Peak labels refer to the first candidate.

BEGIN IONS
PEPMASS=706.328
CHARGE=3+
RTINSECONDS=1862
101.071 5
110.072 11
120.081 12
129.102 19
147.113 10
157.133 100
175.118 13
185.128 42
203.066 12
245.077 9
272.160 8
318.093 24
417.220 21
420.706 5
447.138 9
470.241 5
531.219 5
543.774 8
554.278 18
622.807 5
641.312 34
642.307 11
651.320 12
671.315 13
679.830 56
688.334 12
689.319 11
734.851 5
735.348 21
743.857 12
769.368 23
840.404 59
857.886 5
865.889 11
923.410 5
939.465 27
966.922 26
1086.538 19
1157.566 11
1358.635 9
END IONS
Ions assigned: y1+ = 175.118; y4+ = 417.220; y5+ = 554.278; y6+ = 641.312; y7+ = 769.368; y8+ = 840.404; y8++ = 420.706; y9+ = 939.465; y9++ = 470.241; y10+ = 1086.538; y10++ = 543.774; y12++ = 622.807; y13++ = 651.320; y14++ = 679.830; y15++ = 743.857; y17++ = 865.889; y18++ = 923.410; y19++ = 966.922; b2+ = 185.128; b3+ = 272.160; y13-H2O++ = 642.307; y14-NH3++ = 671.315; y15-H2O++ = 734.851; y15-NH3++ = 735.348; a2+ = 157.133; SD internal = 203.066; DE internal = 245.077; SDD internal = 318.093; SDDE internal = 447.138; Imm-Q = 101.071; Imm-H = 110.072; Imm-F = 120.081
Plausible peptides:
1) ALSDDEQGGSAFVAQSHGANR: 99%
Calculated monoisotopic mass: 2115.9570 Da
Explained intensity: 89%
Bonds covered: 15 of 20
Source protein: Probable E3 ubiquitin-protein ligase TRIML1 (TRIML1, Q8N9V2)
Location: 104-124
Observed mass: 2115.962 Da

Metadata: This sample is of Homo sapiens origin. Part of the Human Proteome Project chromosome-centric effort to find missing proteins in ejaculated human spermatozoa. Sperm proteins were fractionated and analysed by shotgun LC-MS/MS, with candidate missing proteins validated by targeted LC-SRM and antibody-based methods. Conditions of this sample: material: ejaculated spermatozoa. The protease here was trypsin. MS/MS fragmentation: HCD.